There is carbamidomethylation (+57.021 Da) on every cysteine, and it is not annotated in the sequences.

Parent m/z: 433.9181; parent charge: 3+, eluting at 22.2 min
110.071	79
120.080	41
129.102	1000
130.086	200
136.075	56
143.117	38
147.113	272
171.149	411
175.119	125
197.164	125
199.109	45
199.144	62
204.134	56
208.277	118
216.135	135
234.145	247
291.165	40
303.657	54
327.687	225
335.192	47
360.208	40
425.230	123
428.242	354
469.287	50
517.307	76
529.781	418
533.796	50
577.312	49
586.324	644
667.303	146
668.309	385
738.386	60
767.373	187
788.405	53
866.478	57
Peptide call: KINRPGAEVTSK
Match probability: 99%
Runners-up: none found
Molecular formula: C55H98N18O18
Calculated mass: 1298.7306 Da
Matched intensity: 60%
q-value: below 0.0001
Neutral mass: 1298.732 Da
Residues whose order the peaks leave open: N3-R4, P5-E8
Labelled peaks: 129.102 is y1-H2O, 130.086 is y1-NH3, 147.113 is y1, 216.135 is y2-H2O, 234.145 is y2, 335.192 is y3, 425.230 is b8-NH3^2, 428.242 is prec-NH3^3, 529.781 is y10^2, 533.796 is b10^2, 577.312 is b11^2, 586.324 is y11^2, 788.405 is y8, 866.478 is b8

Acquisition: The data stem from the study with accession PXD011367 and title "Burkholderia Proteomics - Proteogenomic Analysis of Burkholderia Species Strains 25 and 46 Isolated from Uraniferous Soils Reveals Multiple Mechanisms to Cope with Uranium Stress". The sample derives from Burkholderia sp. H5.7(2011). Conditions of this sample: strain: SRS-46; genome: SAMN08567954; material: cells; treatment: untreated (no uranium); dose: 0 µM uranium; time: 1 day; medium: 4 M medium with 0.04% yeast extract. enzyme=trypsin. What were the spectra measured on? Q Exactive.